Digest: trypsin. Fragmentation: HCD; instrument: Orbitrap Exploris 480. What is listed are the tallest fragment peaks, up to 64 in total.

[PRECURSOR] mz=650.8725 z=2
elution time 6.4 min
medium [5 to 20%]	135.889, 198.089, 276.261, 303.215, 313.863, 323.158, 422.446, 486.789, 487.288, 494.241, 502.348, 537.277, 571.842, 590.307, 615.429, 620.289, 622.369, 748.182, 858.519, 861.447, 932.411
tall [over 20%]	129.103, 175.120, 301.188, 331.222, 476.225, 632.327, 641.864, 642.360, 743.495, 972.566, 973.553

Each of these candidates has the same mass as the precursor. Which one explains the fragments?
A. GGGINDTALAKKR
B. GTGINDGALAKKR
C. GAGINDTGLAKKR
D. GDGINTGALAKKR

(B)

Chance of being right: 99%
Assignments: [(175.120, "y1"), (198.089, "b3-H2O"), (303.215, "y2"), (486.789, "y9^2"), (502.348, "y4"), (571.842, "y11^2"), (615.429, "y5"), (622.369, "y12^2"), (641.864, "prec-H2O^2"), (642.360, "prec-NH3^2"), (743.495, "y7"), (858.519, "y8"), (972.566, "y9")]